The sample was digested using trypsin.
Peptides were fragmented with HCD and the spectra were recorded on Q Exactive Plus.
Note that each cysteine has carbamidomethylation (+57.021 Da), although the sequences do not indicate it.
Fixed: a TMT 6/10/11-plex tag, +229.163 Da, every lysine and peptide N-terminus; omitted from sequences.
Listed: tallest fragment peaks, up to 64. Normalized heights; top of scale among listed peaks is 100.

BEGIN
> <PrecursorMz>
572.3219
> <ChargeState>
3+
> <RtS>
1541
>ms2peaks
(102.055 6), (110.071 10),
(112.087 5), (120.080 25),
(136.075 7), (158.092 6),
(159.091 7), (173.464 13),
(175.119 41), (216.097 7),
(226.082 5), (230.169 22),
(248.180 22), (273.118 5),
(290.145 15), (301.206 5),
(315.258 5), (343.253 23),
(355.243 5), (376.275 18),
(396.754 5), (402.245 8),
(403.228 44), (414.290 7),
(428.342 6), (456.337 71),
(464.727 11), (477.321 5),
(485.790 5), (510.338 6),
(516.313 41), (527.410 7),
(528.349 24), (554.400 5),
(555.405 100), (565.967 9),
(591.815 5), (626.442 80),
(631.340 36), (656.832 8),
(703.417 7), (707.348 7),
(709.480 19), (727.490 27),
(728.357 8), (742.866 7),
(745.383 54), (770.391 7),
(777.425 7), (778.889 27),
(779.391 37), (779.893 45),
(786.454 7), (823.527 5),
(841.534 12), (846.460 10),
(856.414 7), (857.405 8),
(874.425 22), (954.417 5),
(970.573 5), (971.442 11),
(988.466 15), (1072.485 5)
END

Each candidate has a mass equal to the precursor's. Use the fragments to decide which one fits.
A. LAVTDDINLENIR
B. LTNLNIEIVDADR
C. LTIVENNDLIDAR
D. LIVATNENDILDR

D = LIVATNENDILDR. Matching b and y ions: 4 for A, 3 for B, 2 for C and 15 for D.

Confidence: 0.99
Peak annotations: 102.055 = immonium E, 112.087 = immonium R-NH3, 158.092 = y1-NH3, 175.119 = y1, 216.097 = internal TN, 230.169 = whole tag, 273.118 = y2-NH3, 290.145 = y2, 315.258 = a1, 343.253 = b1, 403.228 = y3, 428.342 = a2, 456.337 = b2, 516.313 = y4, 527.410 = a3, 555.405 = b3, 626.442 = b4, 631.340 = y5, 709.480 = b5-H2O, 727.490 = b5, 728.357 = y6-NH3, 745.383 = y6, 823.527 = b6-H2O, 841.534 = b6, 856.414 = y7-H2O, 857.405 = y7-NH3, 874.425 = y7, 970.573 = b7, 971.442 = y8-NH3, 988.466 = y8, 1072.485 = y9-NH3